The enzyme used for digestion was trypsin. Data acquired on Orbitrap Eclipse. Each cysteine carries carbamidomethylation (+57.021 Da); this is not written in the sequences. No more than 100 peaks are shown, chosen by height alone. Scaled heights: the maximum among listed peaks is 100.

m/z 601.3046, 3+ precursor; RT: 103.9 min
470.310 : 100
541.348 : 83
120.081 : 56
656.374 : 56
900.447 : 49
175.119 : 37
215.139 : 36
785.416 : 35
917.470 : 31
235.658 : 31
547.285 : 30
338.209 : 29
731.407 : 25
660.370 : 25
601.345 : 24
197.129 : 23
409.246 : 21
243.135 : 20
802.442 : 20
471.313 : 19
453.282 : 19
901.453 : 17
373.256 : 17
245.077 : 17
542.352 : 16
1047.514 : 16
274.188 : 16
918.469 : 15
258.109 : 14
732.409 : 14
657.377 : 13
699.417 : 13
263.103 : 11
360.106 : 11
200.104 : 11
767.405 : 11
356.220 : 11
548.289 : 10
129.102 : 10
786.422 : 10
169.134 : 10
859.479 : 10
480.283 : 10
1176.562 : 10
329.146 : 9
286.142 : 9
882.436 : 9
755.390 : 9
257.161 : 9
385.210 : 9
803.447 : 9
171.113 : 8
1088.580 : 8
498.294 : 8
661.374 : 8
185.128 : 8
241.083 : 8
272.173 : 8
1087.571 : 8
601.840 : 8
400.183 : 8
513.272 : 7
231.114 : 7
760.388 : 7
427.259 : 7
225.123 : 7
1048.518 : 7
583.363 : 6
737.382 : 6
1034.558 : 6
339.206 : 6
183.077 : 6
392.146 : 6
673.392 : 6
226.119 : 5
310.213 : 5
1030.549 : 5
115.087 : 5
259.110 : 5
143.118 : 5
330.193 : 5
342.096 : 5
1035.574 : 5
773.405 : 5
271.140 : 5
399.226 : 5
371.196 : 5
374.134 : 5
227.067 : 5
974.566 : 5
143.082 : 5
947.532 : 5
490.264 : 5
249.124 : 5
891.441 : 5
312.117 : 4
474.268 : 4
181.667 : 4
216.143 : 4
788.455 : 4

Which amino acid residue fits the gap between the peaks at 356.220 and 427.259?
With a residue mass of 71.037, alanine (A) matches the gap of 71.039.

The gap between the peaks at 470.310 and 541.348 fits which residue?
The gap equals 71.038 and corresponds to alanine (A), which has a residue mass of 71.037.

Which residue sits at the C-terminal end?
R (arginine).

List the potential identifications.
ELLAAQEFDEDAPVVR (99%)

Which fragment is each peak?
175.119 [y1] | 274.188 [y2] | 373.256 [y3] | 470.310 [y4] | 235.658 [y4++] | 541.348 [y5] | 656.374 [y6] | 785.416 [y7] | 900.447 [y8] | 1047.514 [y9] | 1176.562 [y10] | 243.135 [b2] | 356.220 [b3] | 427.259 [b4] | 498.294 [b5] | 755.390 [b7] | 257.161 [y2-NH3] | 453.282 [y4-NH3] | 767.405 [y7-H2O] | 882.436 [y8-H2O] | 225.123 [b2-H2O] | 338.209 [b3-H2O] | 409.246 [b4-H2O] | 480.283 [b5-H2O] | 737.382 [b7-H2O] | 215.139 [a2] | 901.453 [precursor++] | 115.087 [int AA-CO] | 143.082 [int AA] | 169.134 [int PV-CO] | 185.128 [int LA] | 197.129 [int PV] | 200.104 [int AQ] | 227.067 [int DE-H2O] | 245.077 [int DE] | 258.109 [int QE] | 263.103 [int FD] | 271.140 [int AAQ] | 329.146 [int AQE] | 342.096 [int DED-H2O] | 360.106 [int DED] | 374.134 [int EFD-H2O] | 392.146 [int EFD] | 400.183 [int AAQE] | 120.081 [immonium F] | 216.143 [a2 isotope] | 259.110 [int QE isotope] | 471.313 [y4 isotope] | 542.352 [y5 isotope] | 657.377 [y6 isotope] | 786.422 [y7 isotope] | 1048.518 [y9 isotope]

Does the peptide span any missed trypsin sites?
No site was missed.